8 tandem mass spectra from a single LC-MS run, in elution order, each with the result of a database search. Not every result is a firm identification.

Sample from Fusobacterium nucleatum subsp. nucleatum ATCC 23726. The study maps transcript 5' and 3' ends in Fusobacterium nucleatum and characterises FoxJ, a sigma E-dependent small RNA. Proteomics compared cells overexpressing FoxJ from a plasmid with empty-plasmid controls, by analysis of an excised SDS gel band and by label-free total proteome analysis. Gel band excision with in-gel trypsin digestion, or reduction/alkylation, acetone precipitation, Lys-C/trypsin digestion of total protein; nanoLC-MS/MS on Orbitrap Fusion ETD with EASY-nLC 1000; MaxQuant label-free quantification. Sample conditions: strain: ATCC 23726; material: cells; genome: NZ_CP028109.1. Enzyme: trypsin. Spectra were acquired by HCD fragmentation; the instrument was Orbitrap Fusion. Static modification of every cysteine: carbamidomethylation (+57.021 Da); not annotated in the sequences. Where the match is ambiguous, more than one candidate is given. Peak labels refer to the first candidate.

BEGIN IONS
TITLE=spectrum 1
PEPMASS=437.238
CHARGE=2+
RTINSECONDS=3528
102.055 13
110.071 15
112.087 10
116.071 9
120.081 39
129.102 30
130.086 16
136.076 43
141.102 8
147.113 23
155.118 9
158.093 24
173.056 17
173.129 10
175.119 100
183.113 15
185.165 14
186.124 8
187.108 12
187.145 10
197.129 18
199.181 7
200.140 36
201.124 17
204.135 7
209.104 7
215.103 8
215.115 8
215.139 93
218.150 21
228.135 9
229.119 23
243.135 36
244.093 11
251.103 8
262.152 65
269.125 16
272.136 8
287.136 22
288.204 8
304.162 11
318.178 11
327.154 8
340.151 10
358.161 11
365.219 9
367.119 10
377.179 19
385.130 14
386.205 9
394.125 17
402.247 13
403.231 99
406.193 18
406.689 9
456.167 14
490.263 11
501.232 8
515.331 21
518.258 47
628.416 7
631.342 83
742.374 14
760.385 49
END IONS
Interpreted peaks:
102.055: E immonium
112.087: R-NH3 immonium
158.093: y1-NH3
175.119: y1
187.108: internal-DV-CO
201.124: internal-ID-CO
215.103: internal-DV
215.139: a2
229.119: internal-ID
243.135: b2
287.136: y2-NH3
304.162: y2
340.151: internal-EID-H2O
358.161: internal-EID
386.205: y3-NH3
403.231: y3
501.232: y4-NH3
518.258: y4
631.342: y5
742.374: y6-H2O
760.385: y6
Peptide: IEIDVER (high, 98%)
Source protein: R3H domain protein (HMPREF0397_1504, D5RE69)
Order not shown by the fragments: none
Apparently also in the isolation window: CSHAFNVLDSR, 3+, precursor 435.87. Ions: y2 262.152, y3 377.179, b3 385.130, b4 456.167, y4 490.263

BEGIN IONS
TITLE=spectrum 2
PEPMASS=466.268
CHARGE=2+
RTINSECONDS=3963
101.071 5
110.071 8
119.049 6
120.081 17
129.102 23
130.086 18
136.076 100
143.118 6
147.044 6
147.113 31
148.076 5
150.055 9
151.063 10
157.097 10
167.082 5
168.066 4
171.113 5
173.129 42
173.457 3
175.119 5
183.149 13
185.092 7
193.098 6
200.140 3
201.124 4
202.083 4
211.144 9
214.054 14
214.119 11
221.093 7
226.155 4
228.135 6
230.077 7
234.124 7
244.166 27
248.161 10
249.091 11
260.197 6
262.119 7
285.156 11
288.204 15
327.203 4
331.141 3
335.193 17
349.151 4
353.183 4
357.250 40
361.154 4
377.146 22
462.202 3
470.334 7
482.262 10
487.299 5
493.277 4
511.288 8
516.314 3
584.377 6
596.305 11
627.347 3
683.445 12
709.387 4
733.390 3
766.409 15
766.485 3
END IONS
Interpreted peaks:
175.119: y1
202.083: b2
288.204: y2
511.288: b5-H2O
516.314: y4
Peptide: SNTIIDIR (very low, 20%) / GVLDWTIK (very low, 5%)

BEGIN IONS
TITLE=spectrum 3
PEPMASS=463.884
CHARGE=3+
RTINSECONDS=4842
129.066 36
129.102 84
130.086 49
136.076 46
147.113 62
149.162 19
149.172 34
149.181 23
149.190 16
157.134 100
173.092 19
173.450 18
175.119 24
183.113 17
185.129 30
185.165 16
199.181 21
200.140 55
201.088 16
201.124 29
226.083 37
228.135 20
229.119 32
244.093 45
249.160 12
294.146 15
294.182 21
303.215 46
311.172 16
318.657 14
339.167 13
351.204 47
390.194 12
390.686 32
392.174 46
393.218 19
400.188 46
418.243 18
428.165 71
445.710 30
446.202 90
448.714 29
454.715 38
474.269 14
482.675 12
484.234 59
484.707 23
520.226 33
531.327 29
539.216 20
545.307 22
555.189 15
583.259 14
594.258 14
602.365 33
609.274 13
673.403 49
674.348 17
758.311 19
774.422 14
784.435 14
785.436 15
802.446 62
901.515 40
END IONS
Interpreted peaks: no ion series assigned
Peptide: no confident match

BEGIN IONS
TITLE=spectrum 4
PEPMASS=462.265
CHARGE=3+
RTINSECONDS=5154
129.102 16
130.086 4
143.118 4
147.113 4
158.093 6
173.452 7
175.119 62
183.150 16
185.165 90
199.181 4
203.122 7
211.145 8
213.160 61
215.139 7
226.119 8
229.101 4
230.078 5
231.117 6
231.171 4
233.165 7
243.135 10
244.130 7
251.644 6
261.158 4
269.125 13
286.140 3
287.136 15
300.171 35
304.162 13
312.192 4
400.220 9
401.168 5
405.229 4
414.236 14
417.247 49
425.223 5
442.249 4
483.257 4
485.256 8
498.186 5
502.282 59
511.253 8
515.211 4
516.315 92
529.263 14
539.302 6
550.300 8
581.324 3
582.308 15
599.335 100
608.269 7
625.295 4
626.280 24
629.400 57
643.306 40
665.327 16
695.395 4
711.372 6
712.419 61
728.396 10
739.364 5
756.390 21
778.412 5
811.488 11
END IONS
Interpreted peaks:
158.093: y1-NH3
175.119: y1
286.140: internal-GID
287.136: y2-NH3
304.162: y2
400.220: y3-NH3
417.247: y3
516.315: y4
629.400: y5
Peptide: RNGIDSILVIER (fairly high, 90%)
Order not shown by the fragments: R1-I7
Apparently also in the isolation window: IVLPPMVR, 2+, precursor 462.79. Ions: b2 213.160, y3 405.229, y4 502.282, y5 599.335, y6 712.419, y7 811.488

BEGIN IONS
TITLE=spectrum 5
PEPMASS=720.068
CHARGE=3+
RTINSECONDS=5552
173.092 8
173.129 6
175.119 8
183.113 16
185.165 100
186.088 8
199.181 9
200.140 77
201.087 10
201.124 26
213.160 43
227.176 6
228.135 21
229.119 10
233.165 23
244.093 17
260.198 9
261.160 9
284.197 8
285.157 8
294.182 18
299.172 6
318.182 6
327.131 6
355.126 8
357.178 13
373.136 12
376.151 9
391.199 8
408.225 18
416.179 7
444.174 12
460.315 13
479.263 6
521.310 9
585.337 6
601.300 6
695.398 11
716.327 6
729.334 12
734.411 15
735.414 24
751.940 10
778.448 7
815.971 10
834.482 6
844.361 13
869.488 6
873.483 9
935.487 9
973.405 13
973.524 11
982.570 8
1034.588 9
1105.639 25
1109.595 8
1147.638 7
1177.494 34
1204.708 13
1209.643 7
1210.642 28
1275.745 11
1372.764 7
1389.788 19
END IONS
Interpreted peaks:
185.165: a2
213.160: b2
261.160: y4++
284.197: b3
285.157: internal-NAV
294.182: y2
299.172: internal-AIN
391.199: y3-NH3
408.225: y3
521.310: y4
778.448: y7
873.483: y17++
973.524: y19++
Peptide: VIAEEGAINAVANKSGIINFK (fairly high, 90%)
Source protein: Autotransporter beta-domain protein (HMPREF3221_01577, A0A133NRD1)
Order not shown by the fragments: V1-I2, E5-K14, S15-I17, F20-K21
Apparently also in the isolation window: LFGFEDNNYYR, 2+, precursor 719.33. Ions: y1 175.119, b3 318.182, y5 729.334, y6 844.361, y7 973.405, y9 1177.494

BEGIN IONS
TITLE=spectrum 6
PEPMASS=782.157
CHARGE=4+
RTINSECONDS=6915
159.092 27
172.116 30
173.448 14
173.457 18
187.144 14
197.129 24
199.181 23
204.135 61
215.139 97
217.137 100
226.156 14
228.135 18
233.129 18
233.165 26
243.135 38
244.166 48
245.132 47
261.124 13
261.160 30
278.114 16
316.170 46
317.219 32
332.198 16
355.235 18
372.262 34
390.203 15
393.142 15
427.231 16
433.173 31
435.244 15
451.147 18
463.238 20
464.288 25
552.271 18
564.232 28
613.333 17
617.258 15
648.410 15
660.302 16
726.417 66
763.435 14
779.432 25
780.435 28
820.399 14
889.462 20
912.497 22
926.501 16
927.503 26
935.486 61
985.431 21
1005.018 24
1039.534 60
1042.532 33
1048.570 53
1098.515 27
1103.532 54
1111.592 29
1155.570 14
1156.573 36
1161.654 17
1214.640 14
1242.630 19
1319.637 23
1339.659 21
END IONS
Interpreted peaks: no ion series assigned
Peptide: not identified
Several fragments fit a peptide of similar m/z: MIAFIGGAQINPYGDLNSTIIGDDYIKPK, 4+, precursor 781.91. Ions: y2 244.166, b2 245.132, b3 316.170, y3 372.262, b4 463.238, y5 648.410, y6 763.435, b9 889.462, y8 935.486, y9 1048.570, y10 1161.654

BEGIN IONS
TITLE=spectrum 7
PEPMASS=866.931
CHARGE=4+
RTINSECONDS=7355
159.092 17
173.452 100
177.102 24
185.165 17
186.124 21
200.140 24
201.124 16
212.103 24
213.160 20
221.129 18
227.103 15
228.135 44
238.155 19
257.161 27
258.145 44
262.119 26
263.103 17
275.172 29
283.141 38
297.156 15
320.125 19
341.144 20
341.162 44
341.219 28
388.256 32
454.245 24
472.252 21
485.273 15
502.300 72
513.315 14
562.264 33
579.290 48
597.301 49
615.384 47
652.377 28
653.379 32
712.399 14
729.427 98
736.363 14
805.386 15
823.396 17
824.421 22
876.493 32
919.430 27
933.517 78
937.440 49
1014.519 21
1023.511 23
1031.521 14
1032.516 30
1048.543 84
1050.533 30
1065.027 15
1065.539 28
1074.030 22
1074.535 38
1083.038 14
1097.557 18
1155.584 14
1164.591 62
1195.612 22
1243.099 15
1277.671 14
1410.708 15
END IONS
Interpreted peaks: no ion series assigned
Peptide: none found

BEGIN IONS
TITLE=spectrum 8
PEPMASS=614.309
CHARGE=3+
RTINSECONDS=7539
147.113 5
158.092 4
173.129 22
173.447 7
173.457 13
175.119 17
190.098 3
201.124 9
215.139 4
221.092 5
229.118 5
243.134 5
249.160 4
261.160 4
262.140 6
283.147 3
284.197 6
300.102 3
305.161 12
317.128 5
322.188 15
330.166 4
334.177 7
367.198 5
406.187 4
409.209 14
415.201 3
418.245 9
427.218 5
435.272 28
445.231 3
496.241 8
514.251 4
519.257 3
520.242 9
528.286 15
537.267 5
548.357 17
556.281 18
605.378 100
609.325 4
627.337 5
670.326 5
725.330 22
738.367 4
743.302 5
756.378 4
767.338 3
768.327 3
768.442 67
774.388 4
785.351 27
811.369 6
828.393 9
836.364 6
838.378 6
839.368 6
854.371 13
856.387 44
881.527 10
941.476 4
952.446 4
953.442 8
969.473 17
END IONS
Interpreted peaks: no ion series assigned
Peptide: no reliable match